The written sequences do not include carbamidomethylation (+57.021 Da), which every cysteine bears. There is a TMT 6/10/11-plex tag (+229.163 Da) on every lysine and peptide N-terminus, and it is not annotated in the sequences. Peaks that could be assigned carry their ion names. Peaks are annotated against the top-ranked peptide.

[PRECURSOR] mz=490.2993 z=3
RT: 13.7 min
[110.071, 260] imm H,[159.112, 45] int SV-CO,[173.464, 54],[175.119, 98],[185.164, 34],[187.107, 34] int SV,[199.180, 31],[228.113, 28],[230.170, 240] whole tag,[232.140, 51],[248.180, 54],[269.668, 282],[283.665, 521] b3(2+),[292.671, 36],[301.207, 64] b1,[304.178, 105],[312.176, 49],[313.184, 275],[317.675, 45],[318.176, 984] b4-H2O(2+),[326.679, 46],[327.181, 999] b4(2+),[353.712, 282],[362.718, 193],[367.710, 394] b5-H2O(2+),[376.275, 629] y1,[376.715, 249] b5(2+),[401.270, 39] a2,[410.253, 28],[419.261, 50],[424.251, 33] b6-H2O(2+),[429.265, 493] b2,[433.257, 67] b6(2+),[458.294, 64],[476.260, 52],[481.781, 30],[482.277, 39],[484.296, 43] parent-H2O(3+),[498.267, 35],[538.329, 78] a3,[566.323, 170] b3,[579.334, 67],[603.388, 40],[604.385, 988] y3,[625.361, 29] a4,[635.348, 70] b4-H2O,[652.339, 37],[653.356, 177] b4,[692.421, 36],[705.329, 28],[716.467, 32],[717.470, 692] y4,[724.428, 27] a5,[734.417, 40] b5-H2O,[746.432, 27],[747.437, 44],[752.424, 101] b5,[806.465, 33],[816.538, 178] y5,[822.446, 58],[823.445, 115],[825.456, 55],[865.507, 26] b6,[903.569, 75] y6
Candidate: AQHSVILDK
Reliability: 99%
Mods: only the fixed ones | Theoretical neutral mass: 1467.8815 Da | Error: -3.7 ppm | Bond coverage: 7 of 8 | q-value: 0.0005 | Protein's organism: Chaetomium thermophilum | Measured neutral mass: 1467.876 Da | Order not fixed by the main ion series: L7-D8

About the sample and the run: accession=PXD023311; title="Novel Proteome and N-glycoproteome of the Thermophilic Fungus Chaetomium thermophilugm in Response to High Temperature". Species sampled: Thermochaetoides thermophila. Experimental condition: strain: CGMCC 3.17990; material: mycelium; medium: CCM medium; time: 3 days growth; temperature: 30, 50 and 55 °C mixed in one TMT set; fraction: 5. Digestion was done with trypsin. Mass spectrometer Q Exactive Plus, fragmentation HCD.